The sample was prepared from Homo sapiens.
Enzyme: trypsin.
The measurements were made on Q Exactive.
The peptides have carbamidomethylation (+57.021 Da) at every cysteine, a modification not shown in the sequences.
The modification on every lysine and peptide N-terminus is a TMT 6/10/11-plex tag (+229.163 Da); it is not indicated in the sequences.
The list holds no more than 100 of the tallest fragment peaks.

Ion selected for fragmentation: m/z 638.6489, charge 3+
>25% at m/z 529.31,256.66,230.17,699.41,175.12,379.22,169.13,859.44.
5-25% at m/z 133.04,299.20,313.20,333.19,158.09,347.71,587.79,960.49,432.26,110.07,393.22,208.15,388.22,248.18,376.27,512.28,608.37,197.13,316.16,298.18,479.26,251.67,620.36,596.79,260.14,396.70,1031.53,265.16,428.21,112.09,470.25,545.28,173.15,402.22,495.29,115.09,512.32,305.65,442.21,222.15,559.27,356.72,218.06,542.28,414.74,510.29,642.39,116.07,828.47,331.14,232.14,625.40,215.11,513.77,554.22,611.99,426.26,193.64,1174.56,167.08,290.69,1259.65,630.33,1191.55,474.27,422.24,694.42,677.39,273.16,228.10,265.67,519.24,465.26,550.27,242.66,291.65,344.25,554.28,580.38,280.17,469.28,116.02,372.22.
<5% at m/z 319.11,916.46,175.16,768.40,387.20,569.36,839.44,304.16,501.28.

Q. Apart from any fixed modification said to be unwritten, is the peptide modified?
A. Yep: phosphorylation on S3.

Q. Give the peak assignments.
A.
175.12  y1 +R
232.14  y2 +G
333.19  y3 +T
432.26  y4 +V
529.31  y5 +P
265.16  y5^2+
642.39  y6 +L
699.41  y7 +G
859.44  y8 +C
960.49  y9 +T
1031.53  y10 +A
1191.55  y11 +C
193.64  b1^2+ +R
222.15  b2^2+ +G
305.65  b3^2+ +S[Phospho]
442.21  b5^2+ +LC
158.09  y1-NH3
215.11  y2-NH3
316.16  y3-NH3
512.28  y5-NH3
426.26  b2-NH3
512.32  b3-H3PO4
256.66  b3-H3PO4^2+
625.40  b4-H3PO4
313.20  b4-H3PO4^2+
393.22  b5-H3PO4^2+
479.26  b7-H3PO4^2+
519.24  b7-H2O^2+
559.27  b8-H3PO4^2+
1174.56  b9-H3PO4
587.79  b9-H3PO4^2+
169.13  int. PV-CO
197.13  int. PV
218.06  int. CG
280.17  int. PVT-H2O
298.18  int. PVT
319.11  int. TCG
331.14  int. CGL
112.09  imm(R-NH3)
133.04  imm(C(cam))
230.17  cleaved tag

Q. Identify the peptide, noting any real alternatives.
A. RGS[Phospho]LCATCGLPVTGR
ID confidence: 0.99
Also possible: -

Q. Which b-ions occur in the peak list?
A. b1, b2, b3 and b5.

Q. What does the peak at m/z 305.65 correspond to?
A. You are looking at b3^2+ at m/z 305.65, which corresponds to the first 3 residues (RGS), charge 2+.